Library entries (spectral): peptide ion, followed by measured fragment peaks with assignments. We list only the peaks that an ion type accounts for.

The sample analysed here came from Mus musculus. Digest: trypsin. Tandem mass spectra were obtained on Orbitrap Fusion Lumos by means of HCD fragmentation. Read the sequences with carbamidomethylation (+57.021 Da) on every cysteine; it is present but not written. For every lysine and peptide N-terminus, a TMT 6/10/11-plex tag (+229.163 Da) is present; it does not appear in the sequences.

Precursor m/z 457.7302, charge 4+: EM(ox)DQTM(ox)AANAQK
230.170  42.4 "intact tag"
244.158  6.6 "y2-NH3++"
290.118  5.0 "int(M(ox)AA)"
320.127  6.7 "int(TM(ox)A)"
331.218  4.8 "a1"
359.213  22.3 "b1"
376.276  100.0 "y1"
442.251  4.5 "b2-CH4SO"
487.308  46.4 "y2-NH3"
504.335  20.1 "y2"
506.249  22.4 "b2"
557.277  21.5 "b3-CH4SO"
575.371  10.7 "y3"
621.275  21.2 "b3"
672.387  4.6 "y4-NH3"
685.335  5.1 "b4-CH4SO"
749.334  17.7 "b4"
832.372  17.0 "b5-H2O"
ID confidence: secure

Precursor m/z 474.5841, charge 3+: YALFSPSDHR
120.081  69.9 "Imm-F"
157.097  4.7 "int(SP-CO)"
157.108  1.3 "y1-H2O"
158.092  2.6 "y1-NH3"
175.119  23.4 "y1"
185.092  2.2 "int(SP)"
207.113  3.0 "int(FS-CO)"
230.170  16.7 "intact tag"
235.108  1.4 "int(FS)"
253.093  2.2 "int(DH)"
282.109  1.4 "int(PSD-H2O)"
294.167  6.5 "y2-H2O"
295.151  4.8 "y2-NH3"
300.119  3.1 "int(PSD)"
306.149  10.0 "y5++"
312.178  85.8 "y2"
340.125  1.4 "int(SDH)"
365.239  7.3 "a1"
393.234  29.4 "b1"
410.179  1.4 "y3-NH3"
427.205  4.1 "y3"
436.276  15.4 "a2"
437.178  2.1 "int(PSDH)"
464.271  100.0 "b2"
496.225  2.4 "y4-H2O"
497.210  1.3 "y4-NH3"
514.237  19.9 "y4"
549.360  18.7 "a3"
577.355  99.5 "b3"
593.279  3.7 "y5-H2O"
594.263  2.4 "y5-NH3"
611.289  34.1 "y5"
680.311  1.5 "y6-H2O"
696.428  8.7 "a4"
698.322  13.6 "y6"
724.423  21.5 "b4"
783.459  2.6 "a5"
793.444  2.1 "b5-H2O"
811.454  3.3 "b5"
827.380  1.5 "y7-H2O"
845.390  3.3 "y7"
ID confidence: secure

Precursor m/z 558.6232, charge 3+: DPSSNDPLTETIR
158.092  3.7 "y1-NH3"
175.119  17.1 "y1"
183.149  19.4 "int(PL-CO)"
185.092  4.1 "int(PS)"
187.144  3.9 "int(LT-CO)"
202.082  5.5 "int(SN)"
211.144  5.9 "int(PL)"
215.139  5.2 "int(LT)"
230.077  4.0 "int(ND)"
230.170  11.5 "intact tag"
231.097  4.9 "int(TE)"
271.177  5.0 "y2-NH3"
288.203  4.3 "y2"
312.192  3.7 "int(PLT)"
314.135  4.1 "int(TET-H2O)"
317.109  3.7 "int(SND)"
332.145  4.6 "int(TET)"
345.197  62.4 "b1"
372.225  4.6 "y3-NH3"
389.251  18.0 "y3"
406.238  5.6 "y7-H2O++"
415.243  6.0 "y7++"
442.250  13.9 "b2"
500.283  4.1 "y4-H2O"
501.194  4.6 "int(PSSND)"
501.287  10.9 "a3"
511.272  15.5 "b3-H2O"
518.293  21.5 "y4"
529.282  37.7 "b3"
588.319  10.7 "a4"
598.304  22.6 "b4-H2O"
601.330  4.3 "y5-H2O"
616.314  25.4 "b4"
619.341  100.0 "y5"
702.362  7.1 "a5"
712.346  4.9 "b5-H2O"
714.414  9.4 "y6-H2O"
730.357  24.1 "b5"
732.425  51.9 "y6"
811.467  8.0 "y7-H2O"
812.454  3.6 "y7-NH3"
827.372  8.0 "b6-H2O"
828.357  21.8 "b6-NH3"
829.477  92.7 "y7"
845.383  82.6 "b6"
944.503  5.0 "y8"
ID confidence: secure